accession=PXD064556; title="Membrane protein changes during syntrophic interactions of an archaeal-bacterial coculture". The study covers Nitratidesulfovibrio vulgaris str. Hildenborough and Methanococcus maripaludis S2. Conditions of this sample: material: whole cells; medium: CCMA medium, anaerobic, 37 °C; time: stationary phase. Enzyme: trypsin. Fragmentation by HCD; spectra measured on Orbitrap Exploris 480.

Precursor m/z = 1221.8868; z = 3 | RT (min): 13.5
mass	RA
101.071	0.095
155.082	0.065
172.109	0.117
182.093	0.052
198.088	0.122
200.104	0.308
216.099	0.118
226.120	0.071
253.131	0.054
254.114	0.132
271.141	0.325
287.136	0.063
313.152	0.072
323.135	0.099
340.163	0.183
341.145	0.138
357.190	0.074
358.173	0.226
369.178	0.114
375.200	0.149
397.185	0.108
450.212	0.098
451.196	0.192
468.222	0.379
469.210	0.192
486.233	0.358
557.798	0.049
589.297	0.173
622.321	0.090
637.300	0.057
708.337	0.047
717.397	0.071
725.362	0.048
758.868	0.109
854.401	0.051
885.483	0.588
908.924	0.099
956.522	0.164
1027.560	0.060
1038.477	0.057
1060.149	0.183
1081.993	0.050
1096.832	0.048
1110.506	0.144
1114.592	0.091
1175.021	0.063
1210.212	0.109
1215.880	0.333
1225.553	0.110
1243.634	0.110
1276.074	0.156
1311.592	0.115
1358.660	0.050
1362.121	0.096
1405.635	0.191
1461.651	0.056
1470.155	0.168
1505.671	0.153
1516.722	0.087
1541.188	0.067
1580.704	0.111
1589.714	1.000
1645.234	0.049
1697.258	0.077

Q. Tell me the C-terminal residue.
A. That is lysine (K).

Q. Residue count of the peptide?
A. Length: 38 residues.

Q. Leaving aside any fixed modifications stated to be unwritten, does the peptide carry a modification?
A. No modification to report.

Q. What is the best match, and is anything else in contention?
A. QAASQPAAESTATTEGSMQGGADSADESAAPAKGEQQK
Confidence in the match: 99%

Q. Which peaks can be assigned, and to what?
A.
- a1, 101.071
- a2, 172.109
- b2-H2O, 182.093
- int SQ-H2O, 198.088
- b2, 200.104
- int SQ, 216.099
- int QP, 226.120
- b3-H2O, 253.131
- b3-NH3, 254.114
- b3, 271.141
- int ASQ, 287.136
- int SQP, 313.152
- b4-H2O, 340.163
- b4-NH3, 341.145
- b4, 358.173
- int PAAE, 369.178
- b5-H2O, 468.222
- b5-NH3, 469.210
- b5, 486.233
- y11²⁺, 557.798
- y5, 589.297
- y12²⁺, 622.321
- b7-NH3, 637.300
- b8-NH3, 708.337
- y6, 717.397
- b8, 725.362
- y15²⁺, 758.868
- b9, 854.401
- y8, 885.483
- y19²⁺, 908.924
- y9, 956.522
- y10, 1027.560
- y21²⁺, 1038.477
- y22²⁺, 1081.993
- y23²⁺, 1110.506
- y11, 1114.592
- y24²⁺, 1175.021
- parent-H2O³⁺, 1215.880
- y25²⁺, 1225.553
- y12, 1243.634
- y26²⁺, 1276.074
- y27²⁺, 1311.592
- y13, 1358.660
- y28²⁺, 1362.121
- y29²⁺, 1405.635
- y30-NH3²⁺, 1461.651
- y30²⁺, 1470.155
- y31²⁺, 1505.671
- y15, 1516.722
- y32²⁺, 1541.188
- y33-H2O²⁺, 1580.704
- y33²⁺, 1589.714
- y34-NH3²⁺, 1645.234
- y35²⁺, 1697.258